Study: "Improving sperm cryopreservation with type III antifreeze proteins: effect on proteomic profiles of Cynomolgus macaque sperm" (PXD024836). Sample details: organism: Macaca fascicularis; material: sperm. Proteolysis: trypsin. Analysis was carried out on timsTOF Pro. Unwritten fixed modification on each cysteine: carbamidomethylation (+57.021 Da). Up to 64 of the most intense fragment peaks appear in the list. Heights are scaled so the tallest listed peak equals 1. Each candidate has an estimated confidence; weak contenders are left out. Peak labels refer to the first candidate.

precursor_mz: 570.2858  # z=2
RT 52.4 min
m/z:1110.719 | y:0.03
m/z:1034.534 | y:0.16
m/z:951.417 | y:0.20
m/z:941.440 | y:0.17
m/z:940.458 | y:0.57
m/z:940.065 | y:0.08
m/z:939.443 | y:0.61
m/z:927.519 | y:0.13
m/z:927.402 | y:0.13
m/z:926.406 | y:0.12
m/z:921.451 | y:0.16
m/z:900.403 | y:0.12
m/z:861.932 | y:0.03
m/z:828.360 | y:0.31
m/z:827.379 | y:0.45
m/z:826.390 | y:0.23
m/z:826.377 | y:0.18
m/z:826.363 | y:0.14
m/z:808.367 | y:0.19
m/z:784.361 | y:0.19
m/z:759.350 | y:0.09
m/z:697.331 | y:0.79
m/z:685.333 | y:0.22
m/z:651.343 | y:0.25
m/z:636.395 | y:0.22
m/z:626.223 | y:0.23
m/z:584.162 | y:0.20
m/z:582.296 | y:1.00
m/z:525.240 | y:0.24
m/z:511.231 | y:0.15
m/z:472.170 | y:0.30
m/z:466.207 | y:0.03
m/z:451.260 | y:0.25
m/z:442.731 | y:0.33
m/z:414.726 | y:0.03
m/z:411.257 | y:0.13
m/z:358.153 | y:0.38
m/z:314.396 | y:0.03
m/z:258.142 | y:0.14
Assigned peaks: 451.260 y3+ +IYR | 582.296 y4+ +M | 697.331 y5+ +D | 826.377 y6+ +E | 939.443 y7+ +L | 808.367 y6-H2O+ | 921.451 y7-H2O+ | 1034.534 y8-H2O+ | 358.153 int(LED)
Candidates:
#1 SLLEDMIYR - firm
PTMs: none
Precursor mass error: -10.7 ppm
Intensity explained: 41%
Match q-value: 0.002